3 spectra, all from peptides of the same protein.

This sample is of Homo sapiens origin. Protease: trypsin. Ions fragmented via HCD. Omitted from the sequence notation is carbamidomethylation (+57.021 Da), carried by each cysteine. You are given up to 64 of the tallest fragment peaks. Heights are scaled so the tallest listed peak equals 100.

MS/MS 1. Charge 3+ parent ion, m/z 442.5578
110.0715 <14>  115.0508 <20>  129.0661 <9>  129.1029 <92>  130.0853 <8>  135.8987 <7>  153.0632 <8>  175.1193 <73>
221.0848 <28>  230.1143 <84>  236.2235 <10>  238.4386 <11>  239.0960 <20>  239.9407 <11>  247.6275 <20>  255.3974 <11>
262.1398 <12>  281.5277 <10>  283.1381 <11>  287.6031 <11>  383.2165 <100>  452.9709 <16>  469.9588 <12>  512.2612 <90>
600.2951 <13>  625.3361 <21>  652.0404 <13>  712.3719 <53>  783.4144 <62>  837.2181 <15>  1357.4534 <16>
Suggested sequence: GGQDGKASLEAHR
How sure: secure
Other candidates: -
Fragment annotation:
mz,ion
110.07,Imm-H
115.05,b2
175.12,y1
247.63,y4-H2O^2
383.22,y3
512.26,y4
625.34,y5
712.37,y6
783.41,y7

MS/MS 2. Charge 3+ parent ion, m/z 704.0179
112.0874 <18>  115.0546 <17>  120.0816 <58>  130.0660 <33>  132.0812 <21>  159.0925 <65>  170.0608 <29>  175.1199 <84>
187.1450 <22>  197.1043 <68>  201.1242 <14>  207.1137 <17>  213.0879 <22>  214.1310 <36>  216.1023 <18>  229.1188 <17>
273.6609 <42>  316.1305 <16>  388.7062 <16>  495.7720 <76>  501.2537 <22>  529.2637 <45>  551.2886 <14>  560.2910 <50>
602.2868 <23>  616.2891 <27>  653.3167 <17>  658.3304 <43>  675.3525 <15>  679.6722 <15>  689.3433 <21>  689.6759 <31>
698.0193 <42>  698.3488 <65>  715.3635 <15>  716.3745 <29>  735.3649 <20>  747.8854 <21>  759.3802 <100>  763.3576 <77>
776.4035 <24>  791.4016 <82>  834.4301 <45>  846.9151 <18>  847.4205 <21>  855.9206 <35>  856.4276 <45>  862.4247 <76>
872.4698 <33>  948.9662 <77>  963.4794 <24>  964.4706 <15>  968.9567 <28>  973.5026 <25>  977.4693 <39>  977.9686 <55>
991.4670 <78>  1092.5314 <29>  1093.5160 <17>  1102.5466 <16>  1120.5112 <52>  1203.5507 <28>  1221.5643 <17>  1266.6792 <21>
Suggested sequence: GRWESFVEETLTETNRR
How sure: secure
Other candidates: -
Fragment annotation:
mz,ion
112.09,Imm-R-NH3
120.08,Imm-F
159.09,Imm-W
175.12,y1
197.10,b2-NH3
201.12,internal-VE-CO
214.13,b2
229.12,internal-VE
273.66,y4^2
316.13,internal-WE
388.71,y6^2
495.77,y8^2
551.29,y9-H2O^2
560.29,y9^2
616.29,b5
658.33,y5-NH3
675.35,y5
698.02,precursor-H2O^3
698.35,precursor-NH3^3
735.36,a6
747.89,y12^2
759.38,y6-NH3
763.36,b6
776.40,y6
791.40,y13^2
834.43,a7
846.92,y14-H2O^2
847.42,y14-H2O^2 13C
855.92,y14^2
856.43,y14^2 13C
862.42,b7
872.47,y7-NH3
948.97,y15^2
963.48,a8
973.50,y8-NH3
991.47,b8
1102.55,y9-NH3
1120.51,b9
1203.55,b10-H2O
1221.56,b10

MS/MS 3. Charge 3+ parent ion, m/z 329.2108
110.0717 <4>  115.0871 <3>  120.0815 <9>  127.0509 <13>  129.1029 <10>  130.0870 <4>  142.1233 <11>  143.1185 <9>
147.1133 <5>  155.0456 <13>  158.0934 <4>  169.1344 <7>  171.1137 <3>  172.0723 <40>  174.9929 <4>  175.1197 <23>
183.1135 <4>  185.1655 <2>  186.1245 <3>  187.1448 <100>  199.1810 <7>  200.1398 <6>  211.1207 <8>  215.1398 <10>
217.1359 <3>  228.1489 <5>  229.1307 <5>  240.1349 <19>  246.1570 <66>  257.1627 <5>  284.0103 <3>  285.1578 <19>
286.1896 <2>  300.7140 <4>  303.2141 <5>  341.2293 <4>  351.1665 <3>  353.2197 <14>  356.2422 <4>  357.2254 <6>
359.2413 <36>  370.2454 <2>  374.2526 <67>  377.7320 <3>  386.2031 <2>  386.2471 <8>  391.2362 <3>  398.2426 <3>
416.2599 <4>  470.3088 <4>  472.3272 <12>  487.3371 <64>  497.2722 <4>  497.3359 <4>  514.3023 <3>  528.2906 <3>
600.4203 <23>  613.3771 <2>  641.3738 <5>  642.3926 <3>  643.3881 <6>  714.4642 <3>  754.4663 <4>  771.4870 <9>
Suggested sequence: TIGNLIARK
How sure: secure
Other candidates: -
Fragment annotation:
mz,ion
129.10,y1-H2O
130.09,y1-NH3
143.12,internal-IG-CO
147.11,y1
171.11,internal-IG
172.07,internal-GN
187.14,a2
215.14,b2
285.16,internal-IGN
286.19,y2-NH3
300.71,y5^2
303.21,y2
341.23,internal-IAR
356.24,y3-H2O
357.23,y3-NH3
374.25,y3
377.73,y7-NH3^2
386.20,b4
386.25,y7^2
398.24,internal-IGNL
470.31,y4-NH3
487.34,y4
600.42,y5
714.46,y6
754.47,y7-NH3
771.49,y7

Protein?
Serine/threonine-protein phosphatase 6 regulatory subunit 2 (PPP6R2, O75170).

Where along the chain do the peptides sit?
TIGNLIARK (127-135), GRWESFVEETLTETNRR (513-529), GGQDGKASLEAHR (673-685).

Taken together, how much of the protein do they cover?
Of 966 residues, they cover 39 (4%).